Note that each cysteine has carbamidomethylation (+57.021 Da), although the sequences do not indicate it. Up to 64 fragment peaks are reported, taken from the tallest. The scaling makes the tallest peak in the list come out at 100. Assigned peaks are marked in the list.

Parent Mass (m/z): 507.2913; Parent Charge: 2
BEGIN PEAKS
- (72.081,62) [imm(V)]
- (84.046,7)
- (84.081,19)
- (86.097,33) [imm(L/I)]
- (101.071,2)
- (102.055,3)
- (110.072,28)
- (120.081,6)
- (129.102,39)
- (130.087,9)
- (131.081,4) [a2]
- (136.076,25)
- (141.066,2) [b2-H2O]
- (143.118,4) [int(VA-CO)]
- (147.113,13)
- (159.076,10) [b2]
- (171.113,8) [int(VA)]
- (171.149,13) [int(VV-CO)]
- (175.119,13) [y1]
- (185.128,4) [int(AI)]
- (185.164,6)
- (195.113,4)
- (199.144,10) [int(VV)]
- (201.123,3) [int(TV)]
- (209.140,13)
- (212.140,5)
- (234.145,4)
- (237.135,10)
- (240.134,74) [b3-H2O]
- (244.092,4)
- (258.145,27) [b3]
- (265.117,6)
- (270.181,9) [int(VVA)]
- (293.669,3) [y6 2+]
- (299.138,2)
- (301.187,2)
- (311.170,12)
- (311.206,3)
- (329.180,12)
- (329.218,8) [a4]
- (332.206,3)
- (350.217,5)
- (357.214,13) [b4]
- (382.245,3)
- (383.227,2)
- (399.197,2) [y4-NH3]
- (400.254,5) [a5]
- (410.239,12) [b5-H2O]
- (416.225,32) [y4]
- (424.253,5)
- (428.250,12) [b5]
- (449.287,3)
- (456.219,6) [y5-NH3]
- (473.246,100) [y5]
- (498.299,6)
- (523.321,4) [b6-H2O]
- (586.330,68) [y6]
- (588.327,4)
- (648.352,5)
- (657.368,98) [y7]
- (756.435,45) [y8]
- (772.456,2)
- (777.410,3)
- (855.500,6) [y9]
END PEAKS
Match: GTVVAIGPGSR (99%)
Molecular formula: C43H76N14O14
Intensity explained: 72%
Cleavages seen: 7 of 10
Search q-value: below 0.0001
Organism: Nasonia vitripennis
Order not fixed by the main ion series: G1-T2, P8-S10

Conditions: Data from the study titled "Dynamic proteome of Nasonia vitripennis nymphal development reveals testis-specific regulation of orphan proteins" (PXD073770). Sample origin: Nasonia vitripennis. Proteolysis: trypsin. The instrument used was Q Exactive HF.